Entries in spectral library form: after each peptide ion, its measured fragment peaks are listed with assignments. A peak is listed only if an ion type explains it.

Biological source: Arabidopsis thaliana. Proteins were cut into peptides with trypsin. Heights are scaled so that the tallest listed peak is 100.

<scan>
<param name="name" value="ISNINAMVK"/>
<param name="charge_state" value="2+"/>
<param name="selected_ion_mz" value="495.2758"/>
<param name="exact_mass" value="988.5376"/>
<mz>147.112 173.127 201.122 246.179 317.124 377.225 562.300 675.385 772.407 789.435 876.458</mz>
<rel>14 15 10 7 8 8 19 20 16 79 100</rel>
<assignment>"y1" "a2" "b2" "y2" "int(NAM)" "y3" "y5" "y6" "y7-NH3" "y7" "y8"</assignment>
</scan>
Conf.: high, 99%

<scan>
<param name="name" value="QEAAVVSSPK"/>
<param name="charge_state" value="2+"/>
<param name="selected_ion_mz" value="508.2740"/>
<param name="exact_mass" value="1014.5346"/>
<mz>143.117 147.112 171.111 201.085 226.154 230.113 240.097 241.081 244.165 258.108 312.118 331.197 383.154 400.219 418.227 481.245 499.268 517.298 616.363 687.406 758.438 887.484</mz>
<rel>4 4 2 2 8 4 9 7 37 3 32 7 20 2 16 12 100 42 35 16 36 3</rel>
<assignment>"int(AV-CO)" "y1" "int(AV)" "int(EA)" "y2-H2O" "a2" "b2-H2O" "b2-NH3" "y2" "b2" "b3-NH3" "y3" "b4-NH3" "y4-H2O" "y4" "b5-H2O" "precursor-H2O^2" "y5" "y6" "y7" "y8" "y9"</assignment>
</scan>
Conf.: high, 99%

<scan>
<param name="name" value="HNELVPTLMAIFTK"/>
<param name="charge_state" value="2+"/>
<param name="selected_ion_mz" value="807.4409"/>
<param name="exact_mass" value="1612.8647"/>
<mz>147.111 216.099 235.082 244.091 248.161 249.123 252.108 357.176 363.139 381.149 395.227 443.232 443.744 452.745 456.244 466.238 477.210 494.234 508.310 514.267 518.266 553.783 565.307 576.273 579.344 593.302 627.349 710.387 791.393 798.427 904.480 1003.565 1021.571 1035.517 1106.561 1120.638 1219.638 1233.723 1362.762 1366.721 1476.813</mz>
<rel>9 14 7 7 12 2 42 14 14 24 23 9 3 2 4 8 5 35 9 14 8 2 16 9 8 59 12 6 3 5 17 5 100 5 24 24 11 14 21 4 26</rel>
<assignment>"y1" "int(NE-CO)" "b2-NH3" "int(NE)" "y2" "int(FT)" "b2" "int(NEL)" "b3-H2O" "b3" "y3" "int(PTLM)" "b8-H2O^2" "b8^2" "int(NELV)" "a4" "b4-NH3" "b4" "y4" "int(PTLMA)" "b9^2" "b10^2" "a5" "b5-NH3" "y5" "b5" "int(PTLMAI)" "y6" "b7" "precursor-H2O^2" "b8" "y9-H2O" "y9" "b9" "b10" "y10" "b11" "y11" "y12" "b12" "y13"</assignment>
</scan>
Conf.: high, 99%

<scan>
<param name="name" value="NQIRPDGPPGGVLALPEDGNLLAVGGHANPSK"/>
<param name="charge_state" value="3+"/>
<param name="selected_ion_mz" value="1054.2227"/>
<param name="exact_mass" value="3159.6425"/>
<mz>331.197 342.129 439.726 445.241 512.294 513.194 516.276 545.275 586.299 594.810 626.277 642.840 651.352 653.334 678.358 686.870 710.357 724.373 743.413 767.381 781.395 829.414 838.423 866.448 878.448 894.963 937.484 999.498 1032.526 1048.210 1050.568 1089.544 1163.657 1188.611 1277.694 1301.697 1334.716 1372.733 1415.732 1449.741 1457.821 1485.817 1578.783 1658.816 1675.838 1788.918 1826.943 1859.956</mz>
<rel>8 3 3 4 7 4 3 20 3 39 8 4 28 3 7 36 5 14 9 22 6 5 34 14 3 7 23 3 3 3 18 10 6 18 3 9 10 22 8 7 14 60 5 11 100 9 4 6</rel>
<assignment>"y3" "int(PED)" "b8^2" "y4" "b4" "int(PEDGN)" "y5" "b11^2" "b12-NH3^2" "b12^2" "int(PEDGNL)" "b13-NH3^2" "b13^2" "y6" "b14-NH3^2" "b14^2" "y7" "b6" "b15^2" "y8" "b7" "y17-H2O^2" "y17^2" "y9" "b8" "y18^2" "y10" "b20^2" "b10" "precursor-H2O^3" "y11" "b11" "y12" "b12" "y13" "b13" "y14" "b14" "b29^2" "y15" "a15" "b15" "y16" "y17-NH3" "y17" "y18" "b18" "y19"</assignment>
</scan>
Conf.: high, 99%

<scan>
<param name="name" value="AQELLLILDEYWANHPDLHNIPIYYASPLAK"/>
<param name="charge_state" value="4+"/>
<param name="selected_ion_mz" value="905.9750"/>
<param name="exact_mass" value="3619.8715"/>
<mz>183.075 183.148 199.178 200.101 211.142 215.138 227.174 243.131 258.107 312.117 329.143 338.205 340.257 342.198 356.214 371.190 428.283 442.225 469.299 515.313 527.315 555.310 561.808 586.349 668.393 690.349 695.333 749.412 800.442 912.472 985.154 1022.853 1032.031 1122.609 1160.580 1235.686 1242.116 1306.640 1349.732 1364.156 1420.695 1811.940</mz>
<rel>16 8 16 35 7 7 20 12 5 4 31 4 10 5 14 4 19 21 8 9 6 18 11 6 12 4 5 10 7 23 17 17 8 100 21 6 15 7 11 41 48 9</rel>
<assignment>"b2-NH3" "int(IP-CO)" "int(LL-CO)" "b2" "int(IP)" "int(EL-CO)" "int(LL)" "int(EL)" "int(QE)" "b3-NH3" "b3" "int(ELL-H2O)" "int(LLL)" "int(ILD)" "int(ELL)" "int(QEL)" "y4" "b4" "int(ELLL)" "y5" "a5" "b5" "y10^2" "y6" "b6" "int(PDLHNI)" "int(PIYYAS)" "y7" "y14^2" "y8" "y25^3" "y26^3" "y18^2" "y10" "y20^2" "y11" "y21^2" "y22^2" "y12" "y23^2" "y24^2" "y16"</assignment>
</scan>
Conf.: high, 99%

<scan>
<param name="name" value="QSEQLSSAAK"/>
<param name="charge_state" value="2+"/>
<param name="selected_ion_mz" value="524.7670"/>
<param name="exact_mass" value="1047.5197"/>
<mz>147.112 188.101 198.085 199.071 200.138 201.122 216.098 217.082 218.149 246.108 289.186 327.128 328.112 345.139 376.218 455.186 456.171 463.250 515.761 576.335 687.372 704.393 813.367 815.423 833.440</mz>
<rel>36 5 26 19 9 7 7 4 41 4 14 7 16 25 31 6 22 100 95 67 34 21 10 6 37</rel>
<assignment>"y1" "a2" "b2-H2O" "b2-NH3" "y2-H2O" "y2-NH3" "b2" "int(SE)" "y2" "int(SSA)" "y3" "b3-H2O" "b3-NH3" "b3" "y4" "b4-H2O" "b4-NH3" "y5" "precursor-H2O^2" "y6" "y7-NH3" "y7" "b8-H2O" "y8-H2O" "y8"</assignment>
</scan>
Conf.: high, 99%